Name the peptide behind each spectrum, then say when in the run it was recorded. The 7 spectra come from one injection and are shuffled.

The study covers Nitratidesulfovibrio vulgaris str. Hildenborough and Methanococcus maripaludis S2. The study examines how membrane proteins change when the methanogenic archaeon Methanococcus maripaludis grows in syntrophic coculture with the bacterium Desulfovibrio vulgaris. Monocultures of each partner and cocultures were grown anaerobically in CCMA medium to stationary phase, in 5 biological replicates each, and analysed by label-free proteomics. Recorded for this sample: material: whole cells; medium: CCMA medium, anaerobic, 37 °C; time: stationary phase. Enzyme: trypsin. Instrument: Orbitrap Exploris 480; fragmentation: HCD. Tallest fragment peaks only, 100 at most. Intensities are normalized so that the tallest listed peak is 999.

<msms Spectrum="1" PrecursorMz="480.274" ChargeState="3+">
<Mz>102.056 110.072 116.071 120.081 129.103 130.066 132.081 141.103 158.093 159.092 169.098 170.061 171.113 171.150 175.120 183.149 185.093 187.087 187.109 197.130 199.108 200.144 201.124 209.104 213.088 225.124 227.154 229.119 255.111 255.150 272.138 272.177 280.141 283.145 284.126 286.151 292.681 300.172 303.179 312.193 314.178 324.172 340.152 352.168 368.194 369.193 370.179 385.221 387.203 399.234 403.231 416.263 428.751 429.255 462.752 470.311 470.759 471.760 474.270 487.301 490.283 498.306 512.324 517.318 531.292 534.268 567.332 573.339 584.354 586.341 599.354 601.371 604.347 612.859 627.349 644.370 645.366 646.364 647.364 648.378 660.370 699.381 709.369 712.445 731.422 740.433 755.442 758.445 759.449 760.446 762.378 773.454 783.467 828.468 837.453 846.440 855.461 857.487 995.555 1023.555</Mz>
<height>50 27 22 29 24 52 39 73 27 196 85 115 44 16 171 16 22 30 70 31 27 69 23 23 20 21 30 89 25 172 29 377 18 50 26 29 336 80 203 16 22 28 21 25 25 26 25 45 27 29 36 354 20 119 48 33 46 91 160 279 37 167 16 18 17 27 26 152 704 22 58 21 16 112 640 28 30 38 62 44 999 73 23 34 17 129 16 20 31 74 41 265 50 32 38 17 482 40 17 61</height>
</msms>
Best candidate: DRLLEIDPALGAR (confidence 99%)
Fragment annotation: y6 at 584.35, b5 at 627.35, b7 at 855.46, y4 at 416.26, y6(2+) at 292.68, y5 at 487.30, y3 at 303.18, y1 at 175.12, b4 at 498.31, prec-H2O(3+) at 474.27, b6 at 740.43, internal-ID at 229.12, internal-PA at 169.10, internal-PA-CO at 141.10, y7 at 699.38, b9 at 1023.56, a5 at 599.35, imm. E at 102.06, b3 at 385.22, internal-LG at 171.11, b7-H2O at 837.45, a4 at 470.31, y3-NH3 at 286.15, y4-NH3 at 399.23, b2 at 272.14, y1-NH3 at 158.09, internal-DPA at 284.13, y6-NH3 at 567.33, b2-NH3 at 255.11, b3-NH3 at 368.19, internal-ID-CO at 201.12, b5(2+) at 314.18, internal-DP-CO at 185.09, internal-DP at 213.09, a9 at 995.56, internal-RLLE at 512.32
Recorded at 28.6 min

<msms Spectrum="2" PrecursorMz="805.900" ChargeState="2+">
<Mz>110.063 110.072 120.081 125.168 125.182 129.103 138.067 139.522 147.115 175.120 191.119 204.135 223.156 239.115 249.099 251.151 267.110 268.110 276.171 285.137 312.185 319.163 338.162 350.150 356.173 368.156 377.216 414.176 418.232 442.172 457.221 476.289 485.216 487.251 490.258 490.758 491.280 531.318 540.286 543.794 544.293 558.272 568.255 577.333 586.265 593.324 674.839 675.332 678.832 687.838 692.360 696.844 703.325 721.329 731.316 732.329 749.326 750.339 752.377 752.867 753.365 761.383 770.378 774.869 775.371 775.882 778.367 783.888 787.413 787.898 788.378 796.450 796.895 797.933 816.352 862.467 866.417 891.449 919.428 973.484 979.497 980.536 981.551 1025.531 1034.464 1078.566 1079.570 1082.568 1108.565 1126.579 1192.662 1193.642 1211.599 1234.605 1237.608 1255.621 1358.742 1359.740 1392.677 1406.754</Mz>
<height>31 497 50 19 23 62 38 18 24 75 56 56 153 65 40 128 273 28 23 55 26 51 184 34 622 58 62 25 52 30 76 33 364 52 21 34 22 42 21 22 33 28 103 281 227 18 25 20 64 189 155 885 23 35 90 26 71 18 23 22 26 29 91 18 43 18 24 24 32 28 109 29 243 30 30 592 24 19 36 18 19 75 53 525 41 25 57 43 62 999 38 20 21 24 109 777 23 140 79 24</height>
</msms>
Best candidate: AFHETYGLDTVTTR (confidence 99%)
Fragment annotation: y10 at 1126.58, y12(2+) at 696.84, y11 at 1255.62, b3 at 356.17, y8 at 862.47, y9 at 1025.53, imm. H at 110.07, b4 at 485.22, y5 at 577.33, internal-HE at 267.11, prec-H2O(2+) at 796.90, b5 at 586.27, y12-H2O(2+) at 687.84, b3-H2O at 338.16, y6 at 692.36, y11-H2O at 1237.61, b10(2+) at 568.26, y13(2+) at 770.38, b6-H2O at 731.32, y12 at 1392.68, a4 at 457.22, y1 at 175.12, b6 at 749.33, internal-HE-CO at 239.12, y10-H2O at 1108.57, y3 at 377.22, internal-HET at 368.16, a2 at 191.12, internal-FH at 285.14, imm. F at 120.08, b9 at 1034.46, internal-HE-H2O at 249.10, b8 at 919.43, a6 at 721.33, internal-HET-H2O at 350.15, y4 at 476.29, a5 at 558.27, internal-FHE at 414.18, y2 at 276.17, y6-NH3 at 675.33
Probable co-eluting peptide: HISNSNVNLVIVDGK, 2+, precursor 804.94. Ions: y2 at 204.14, b2 at 251.15, y3 at 319.16, y4 at 418.23, y5 at 531.32, b7 at 752.38, b8 at 866.42, b9 at 979.50, b10 at 1078.57
Recorded at 21.9 min

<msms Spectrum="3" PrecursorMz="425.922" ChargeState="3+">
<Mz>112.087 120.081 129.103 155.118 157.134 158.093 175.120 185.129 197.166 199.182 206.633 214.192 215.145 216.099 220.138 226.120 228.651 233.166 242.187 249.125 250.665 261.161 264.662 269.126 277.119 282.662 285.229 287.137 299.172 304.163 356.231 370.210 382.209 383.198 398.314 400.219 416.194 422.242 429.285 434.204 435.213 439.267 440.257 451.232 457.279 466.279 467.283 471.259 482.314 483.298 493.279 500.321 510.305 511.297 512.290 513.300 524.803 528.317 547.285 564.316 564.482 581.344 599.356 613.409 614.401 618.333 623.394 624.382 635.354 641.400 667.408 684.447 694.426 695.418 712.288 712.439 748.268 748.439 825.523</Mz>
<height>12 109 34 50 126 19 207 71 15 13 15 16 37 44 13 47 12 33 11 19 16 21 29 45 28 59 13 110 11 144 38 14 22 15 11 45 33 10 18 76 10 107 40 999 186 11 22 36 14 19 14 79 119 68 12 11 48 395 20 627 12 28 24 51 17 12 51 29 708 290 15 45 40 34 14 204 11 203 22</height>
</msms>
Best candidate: KINTALALFER (confidence 99%)
Fragment annotation: y3 at 451.23, y5 at 635.35, y4 at 564.32, b5 at 528.32, b6 at 641.40, y1 at 175.12, b7 at 712.44, y6 at 748.44, b4 at 457.28, y2 at 304.16, internal-AL-CO at 157.13, b5-H2O at 510.31, y2-NH3 at 287.14, imm. F at 120.08, b4-H2O at 439.27, a5 at 500.32, y3-NH3 at 434.20, internal-AL at 185.13, y4(2+) at 282.66, a6 at 613.41, b6-H2O at 623.39, y3(2+) at 226.12, a7 at 684.45, internal-INTA at 400.22, internal-NT at 216.10, b7-H2O at 694.43, b3 at 356.23, b7-NH3 at 695.42, internal-LF-CO at 233.17, b5(2+) at 264.66, internal-FE at 277.12, b8 at 825.52, internal-LF at 261.16, y4-NH3 at 547.29, internal-FE-CO at 249.13, y1-NH3 at 158.09, a4 at 429.29, a2 at 214.19, b4-H2O(2+) at 220.14, y5-NH3 at 618.33, imm. R-NH3 at 112.09, b2 at 242.19
Recorded at 29.1 min

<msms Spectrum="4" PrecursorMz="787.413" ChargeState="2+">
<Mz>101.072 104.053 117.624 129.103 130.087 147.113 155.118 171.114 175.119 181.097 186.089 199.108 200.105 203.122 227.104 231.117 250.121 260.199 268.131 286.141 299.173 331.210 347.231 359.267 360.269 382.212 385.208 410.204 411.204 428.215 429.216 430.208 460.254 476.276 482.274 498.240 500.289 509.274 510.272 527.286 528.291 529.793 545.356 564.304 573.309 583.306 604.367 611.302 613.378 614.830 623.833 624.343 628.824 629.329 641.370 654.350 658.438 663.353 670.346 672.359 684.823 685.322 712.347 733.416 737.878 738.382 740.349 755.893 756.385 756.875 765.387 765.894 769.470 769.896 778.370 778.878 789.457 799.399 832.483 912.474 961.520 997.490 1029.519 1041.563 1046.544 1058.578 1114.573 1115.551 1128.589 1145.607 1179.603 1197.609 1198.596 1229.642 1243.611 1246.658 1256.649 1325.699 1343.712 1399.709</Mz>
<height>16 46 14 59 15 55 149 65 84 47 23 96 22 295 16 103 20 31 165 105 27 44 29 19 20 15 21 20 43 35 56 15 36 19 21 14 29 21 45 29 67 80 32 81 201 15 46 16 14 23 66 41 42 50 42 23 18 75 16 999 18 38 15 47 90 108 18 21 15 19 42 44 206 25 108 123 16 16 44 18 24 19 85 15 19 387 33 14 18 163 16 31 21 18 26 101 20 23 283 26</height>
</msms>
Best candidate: VMPTSPEVEKESLK (confidence 99%)
Fragment annotation: y12(2+) at 672.36, y9 at 1058.58, a2 at 203.12, y12 at 1343.71, y10(2+) at 573.31, internal-PTS-H2O at 268.13, y10 at 1145.61, y13(2+) iso1 at 738.38, internal-PTS at 286.14, b2 at 231.12, y11 at 1246.66, internal-PT at 199.11, y13(2+) at 737.88, y10-H2O(2+) at 564.30, y9(2+) at 529.79, y12-H2O(2+) at 663.35, y11(2+) at 623.83, internal-PT-CO at 171.11, y1-H2O at 129.10, b4 at 429.22, y1 at 147.11, internal-PT-H2O at 181.10, y6 at 733.42, y5 at 604.37, imm. M at 104.05, y7 at 832.48, b4-H2O at 411.20, y2 at 260.20, y3 at 347.23, y8 at 961.52, y12-H2O at 1325.70, y11-H2O(2+) at 614.83, y4 at 476.28, y10-NH3 at 1128.59, y11-NH3 at 1229.64, internal-PE at 227.10, internal-PTSPEV at 611.30, y1-NH3 at 130.09, y9-NH3 at 1041.56, b5-H2O at 498.24
Recorded at 16.5 min

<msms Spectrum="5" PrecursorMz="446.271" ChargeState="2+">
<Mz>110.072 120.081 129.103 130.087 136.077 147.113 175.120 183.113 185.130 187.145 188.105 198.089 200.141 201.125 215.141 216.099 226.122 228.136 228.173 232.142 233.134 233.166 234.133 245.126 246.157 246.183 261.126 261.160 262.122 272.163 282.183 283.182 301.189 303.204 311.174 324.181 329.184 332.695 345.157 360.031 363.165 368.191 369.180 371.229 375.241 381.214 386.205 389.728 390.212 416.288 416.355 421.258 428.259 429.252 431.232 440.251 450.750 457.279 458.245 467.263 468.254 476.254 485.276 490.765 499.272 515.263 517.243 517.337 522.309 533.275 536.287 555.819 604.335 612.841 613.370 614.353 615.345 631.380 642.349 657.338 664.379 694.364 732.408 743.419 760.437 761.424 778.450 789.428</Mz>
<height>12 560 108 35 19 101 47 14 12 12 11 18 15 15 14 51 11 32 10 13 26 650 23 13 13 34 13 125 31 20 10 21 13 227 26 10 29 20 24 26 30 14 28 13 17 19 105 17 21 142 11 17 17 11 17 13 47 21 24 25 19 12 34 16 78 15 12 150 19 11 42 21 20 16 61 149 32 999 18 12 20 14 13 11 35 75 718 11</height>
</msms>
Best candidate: LFNTIGVK (confidence 99%)
Fragment annotation: y6 at 631.38, y7 at 778.45, a2 at 233.17, imm. F at 120.08, y3 at 303.20, y5 at 517.34, y6-NH3 at 614.35, y4 at 416.29, b2 at 261.16, y1-H2O at 129.10, internal-NTIG at 386.21, y1 at 147.11, y7-NH3 at 761.42, y6-H2O at 613.37, internal-NT at 216.10, y1-NH3 at 130.09, y7-H2O at 760.44, y2 at 246.18, internal-FN at 262.12, internal-FNT at 363.17, internal-NTI at 329.18, internal-NTI-H2O at 311.17, b4-H2O at 458.25, internal-FNT-H2O at 345.16, internal-TIG at 272.16, y7-NH3(2+) at 381.21, internal-NT-H2O at 198.09, y7(2+) at 389.73, internal-TI at 215.14, internal-TIGV at 371.23, b4 at 476.25, internal-TI-CO at 187.15, internal-NT-CO at 188.11, y2-H2O at 228.17
Recorded at 23.5 min

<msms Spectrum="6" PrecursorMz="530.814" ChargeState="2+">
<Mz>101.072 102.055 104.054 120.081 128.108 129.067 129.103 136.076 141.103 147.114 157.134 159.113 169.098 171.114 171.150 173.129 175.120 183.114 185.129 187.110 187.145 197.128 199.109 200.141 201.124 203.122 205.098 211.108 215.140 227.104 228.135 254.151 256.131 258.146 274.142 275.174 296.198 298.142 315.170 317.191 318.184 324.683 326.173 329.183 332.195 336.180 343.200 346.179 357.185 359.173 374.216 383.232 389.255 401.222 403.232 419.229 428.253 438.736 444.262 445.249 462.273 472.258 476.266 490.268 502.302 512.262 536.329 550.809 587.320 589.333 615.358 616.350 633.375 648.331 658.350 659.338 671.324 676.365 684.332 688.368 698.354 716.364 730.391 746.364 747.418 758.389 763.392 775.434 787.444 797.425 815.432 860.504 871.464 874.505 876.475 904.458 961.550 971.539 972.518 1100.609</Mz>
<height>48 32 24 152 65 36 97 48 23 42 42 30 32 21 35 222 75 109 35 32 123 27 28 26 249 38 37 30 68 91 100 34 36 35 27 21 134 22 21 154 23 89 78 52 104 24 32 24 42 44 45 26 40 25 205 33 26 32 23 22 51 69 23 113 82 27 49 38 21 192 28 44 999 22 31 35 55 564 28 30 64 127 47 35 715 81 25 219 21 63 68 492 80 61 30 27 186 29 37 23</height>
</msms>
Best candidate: VTINPFTLR (confidence 99%)
Fragment annotation: y5 at 633.38, y6 at 747.42, y7 at 860.50, b2 at 201.12, a2 at 173.13, y8 at 961.55, y5(2+) at 317.19, imm. F at 120.08, b3-H2O at 296.20, internal-TI-CO at 187.15, b2-H2O at 183.11, internal-IN at 228.14, y1 at 175.12, internal-INPF at 472.26, internal-TI at 215.14, internal-TIN at 329.18, y6-NH3 at 730.39, y6(2+) at 374.22, internal-NPF at 359.17, y5-NH3 at 616.35, y3 at 389.26, y5-H2O at 615.36, internal-TI-H2O at 197.13, internal-IN-CO at 200.14, b4 at 428.25, internal-PFT at 346.18
Probable co-eluting peptide: FGLTAPEVVSSVAGQK, 3+, precursor 530.63. Ions: y1 at 147.11, b2 at 205.10, y2 at 275.17, b3 at 318.18, y3 at 332.20, y4 at 403.23, b4 at 419.23, b5 at 490.27, y5 at 502.30, b6 at 587.32, y6 at 589.33, y7 at 676.37, b7 at 716.36, y8 at 775.43, b8 at 815.43, y9 at 874.51
Recorded at 32.0 min

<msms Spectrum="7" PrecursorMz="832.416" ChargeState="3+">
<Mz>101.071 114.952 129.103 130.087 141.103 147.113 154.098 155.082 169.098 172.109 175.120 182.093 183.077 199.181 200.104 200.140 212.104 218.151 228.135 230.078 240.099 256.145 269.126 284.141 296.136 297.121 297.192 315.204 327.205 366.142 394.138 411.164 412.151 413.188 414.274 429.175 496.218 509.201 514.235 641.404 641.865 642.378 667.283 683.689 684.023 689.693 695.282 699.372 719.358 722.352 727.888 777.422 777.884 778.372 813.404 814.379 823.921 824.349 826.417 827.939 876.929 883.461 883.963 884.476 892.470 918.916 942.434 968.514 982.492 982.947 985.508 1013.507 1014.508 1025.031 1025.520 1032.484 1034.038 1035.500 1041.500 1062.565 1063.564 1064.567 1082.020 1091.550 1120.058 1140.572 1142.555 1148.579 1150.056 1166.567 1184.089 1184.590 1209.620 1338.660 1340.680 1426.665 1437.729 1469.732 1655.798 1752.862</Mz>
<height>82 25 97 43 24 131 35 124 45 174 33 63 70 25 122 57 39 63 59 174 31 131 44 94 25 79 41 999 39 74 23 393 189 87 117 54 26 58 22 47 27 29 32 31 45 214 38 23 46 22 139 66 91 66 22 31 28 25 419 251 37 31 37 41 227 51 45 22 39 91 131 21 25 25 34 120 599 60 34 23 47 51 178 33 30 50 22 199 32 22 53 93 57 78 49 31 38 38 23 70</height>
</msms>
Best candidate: QAGGDPWETVGDRLEQDQVVPAK (confidence 99%)
Fragment annotation: y3 at 315.20, y18(2+) at 1034.04, prec-H2O(3+) at 826.42, b5-H2O at 411.16, y15(2+) at 827.94, y16(2+) at 892.47, y21(2+) at 1148.58, b5-NH3 at 412.15, b20-H2O(2+) at 1082.02, internal-GGD at 230.08, a2 at 172.11, y13(2+) at 727.89, y17(2+) at 985.51, internal-PW-CO at 256.15, y1 at 147.11, b2 at 200.10, b19-H2O(2+) at 1032.48, y4 at 414.27, y1-H2O at 129.10, internal-PW at 284.14, y22(2+) iso1 at 1184.59, b18-H2O(2+) at 982.95, a1 at 101.07, b4-NH3 at 297.12, b2-NH3 at 183.08, y14(2+) at 777.42, b2-H2O at 182.09, y2 at 218.15, b6-NH3 at 509.20, y2-H2O at 200.14, b5 at 429.18, y22(2+) at 1184.09, b17-H2O(2+) at 918.92, y6 at 641.40, internal-PA at 169.10, y1-NH3 at 130.09, y3-H2O at 297.19, y13-NH3 at 1437.73, b7-NH3 at 695.28, y16-NH3(2+) at 883.96, y18-NH3(2+) at 1025.52, y19(2+) at 1091.55, b3-NH3 at 240.10, y16-H2O(2+) at 883.46, y20(2+) at 1120.06, y11(2+) at 641.87, b4-H2O at 296.14, y18-H2O(2+) at 1025.03, internal-PA-CO at 141.10, y12(2+) at 699.37, internal-PWET at 514.24
Probable co-eluting peptide: NLVEGGLTTEEYLAR, 2+, precursor 832.93. Ions: y1 at 175.12, b2 at 228.14, b3 at 327.21, y8 at 982.49, y11 at 1209.62, y12 at 1338.66
Recorded at 30.8 min